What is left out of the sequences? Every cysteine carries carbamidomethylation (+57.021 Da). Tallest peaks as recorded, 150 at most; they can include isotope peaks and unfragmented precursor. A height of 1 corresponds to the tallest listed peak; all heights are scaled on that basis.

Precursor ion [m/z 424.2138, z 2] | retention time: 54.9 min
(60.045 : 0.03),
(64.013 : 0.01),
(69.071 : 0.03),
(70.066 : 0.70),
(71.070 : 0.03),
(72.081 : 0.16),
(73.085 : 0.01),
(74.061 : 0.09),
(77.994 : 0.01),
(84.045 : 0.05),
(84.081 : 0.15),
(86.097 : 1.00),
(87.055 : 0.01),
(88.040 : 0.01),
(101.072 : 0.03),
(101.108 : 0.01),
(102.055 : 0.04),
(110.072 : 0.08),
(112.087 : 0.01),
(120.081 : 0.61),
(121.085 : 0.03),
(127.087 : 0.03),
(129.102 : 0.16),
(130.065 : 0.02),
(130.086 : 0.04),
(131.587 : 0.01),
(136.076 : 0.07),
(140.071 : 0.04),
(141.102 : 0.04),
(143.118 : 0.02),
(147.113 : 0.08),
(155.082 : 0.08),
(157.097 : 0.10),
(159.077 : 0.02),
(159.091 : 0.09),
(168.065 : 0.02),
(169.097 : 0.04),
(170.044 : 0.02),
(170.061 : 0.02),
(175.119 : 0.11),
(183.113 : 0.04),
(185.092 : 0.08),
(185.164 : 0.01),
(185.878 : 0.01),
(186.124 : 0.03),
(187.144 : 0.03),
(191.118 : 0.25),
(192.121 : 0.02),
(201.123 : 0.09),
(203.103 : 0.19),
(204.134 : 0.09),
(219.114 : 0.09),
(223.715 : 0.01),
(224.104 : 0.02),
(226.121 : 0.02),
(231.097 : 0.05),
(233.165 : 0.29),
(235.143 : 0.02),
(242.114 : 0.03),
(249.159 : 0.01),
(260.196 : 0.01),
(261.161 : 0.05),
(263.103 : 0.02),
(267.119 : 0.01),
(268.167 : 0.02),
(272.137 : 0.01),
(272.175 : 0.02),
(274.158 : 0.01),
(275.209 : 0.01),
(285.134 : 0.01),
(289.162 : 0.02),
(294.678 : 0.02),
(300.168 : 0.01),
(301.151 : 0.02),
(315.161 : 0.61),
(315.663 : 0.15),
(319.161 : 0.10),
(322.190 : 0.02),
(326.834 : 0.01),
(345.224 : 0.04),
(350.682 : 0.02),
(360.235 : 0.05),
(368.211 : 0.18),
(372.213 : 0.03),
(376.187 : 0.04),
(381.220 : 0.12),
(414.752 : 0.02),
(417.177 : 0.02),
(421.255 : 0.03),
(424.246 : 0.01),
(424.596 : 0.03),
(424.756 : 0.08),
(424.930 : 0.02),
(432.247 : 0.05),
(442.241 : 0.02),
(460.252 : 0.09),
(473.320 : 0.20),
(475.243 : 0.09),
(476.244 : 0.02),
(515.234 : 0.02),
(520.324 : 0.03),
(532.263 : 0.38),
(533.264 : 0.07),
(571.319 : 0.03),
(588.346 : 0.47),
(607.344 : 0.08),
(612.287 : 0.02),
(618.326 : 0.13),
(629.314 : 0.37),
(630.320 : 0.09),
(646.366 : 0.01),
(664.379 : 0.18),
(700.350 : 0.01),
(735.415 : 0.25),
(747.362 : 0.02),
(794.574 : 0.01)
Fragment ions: y1 175.119, y2 289.162, y3 475.243, y4 532.263, y5 629.314, y5++ 315.161, y6 700.350, y6++ 350.682, b2 219.114, y2-NH3 272.137, y4-NH3 515.234, y5-NH3 612.287, a2 191.118, internal APG 226.121, imm P 70.066, imm N 87.055, imm R-NH3 112.087, imm F 120.081, imm W 159.091, imm P 13C 71.070, imm F 13C 121.085, a2 13C 192.121, y5++ 13C 315.663, y3 13C 476.244, y4 13C 533.264, y5 13C 630.320
Hits: {"FAPGWNR": 0.99}
Modifications: none
Monoisotopic mass: 846.4137 Da
Bonds covered: 6 of 6
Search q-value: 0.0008
Observed mass: 846.413 Da

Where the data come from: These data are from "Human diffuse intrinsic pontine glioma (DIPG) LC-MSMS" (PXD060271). The sample originates from Homo sapiens. The digestion used trypsin. Instrument: Q Exactive HF, HCD.